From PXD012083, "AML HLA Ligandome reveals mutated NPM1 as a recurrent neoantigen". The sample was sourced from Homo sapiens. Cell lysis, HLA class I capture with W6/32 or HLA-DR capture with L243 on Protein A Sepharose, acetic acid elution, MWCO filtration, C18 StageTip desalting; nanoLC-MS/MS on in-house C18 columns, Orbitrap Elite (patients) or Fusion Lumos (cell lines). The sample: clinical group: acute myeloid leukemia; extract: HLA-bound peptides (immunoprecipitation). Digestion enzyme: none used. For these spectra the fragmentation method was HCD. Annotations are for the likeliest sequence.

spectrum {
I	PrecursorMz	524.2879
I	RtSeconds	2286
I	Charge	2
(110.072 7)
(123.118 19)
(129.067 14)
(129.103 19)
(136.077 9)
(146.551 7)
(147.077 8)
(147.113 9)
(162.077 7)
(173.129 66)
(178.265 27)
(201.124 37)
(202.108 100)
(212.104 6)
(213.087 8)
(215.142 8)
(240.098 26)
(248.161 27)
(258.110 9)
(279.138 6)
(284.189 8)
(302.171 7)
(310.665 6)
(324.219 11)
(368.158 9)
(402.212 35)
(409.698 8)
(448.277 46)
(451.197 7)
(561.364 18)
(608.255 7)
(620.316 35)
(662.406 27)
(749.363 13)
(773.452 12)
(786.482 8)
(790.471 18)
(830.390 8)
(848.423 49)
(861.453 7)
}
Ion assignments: {"147.113": "y1+ +K", "248.161": "y2+ +T", "448.277": "y4+ +SI", "561.364": "y5+ +I", "662.406": "y6+ +T", "790.471": "y7+ +Q", "258.110": "b2+ +EQ", "129.103": "y1-H2O+", "773.452": "y7-NH3+", "240.098": "b2-H2O+", "368.158": "b3-H2O+", "302.171": "internal-TIS"}
Candidate peptides:
1. EQQTISITK (confidence 99%)
Modified residues: none; Elemental formula: C44H78N12O17; Monoisotopic mass: 1046.5608 Da; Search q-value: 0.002; Source protein: DNA replication licensing factor MCM6 (MCM6, Q14566); Species: Homo sapiens; Observed mass: 1046.561 Da; Order not shown by the fragments: E1-Q2, S6-I7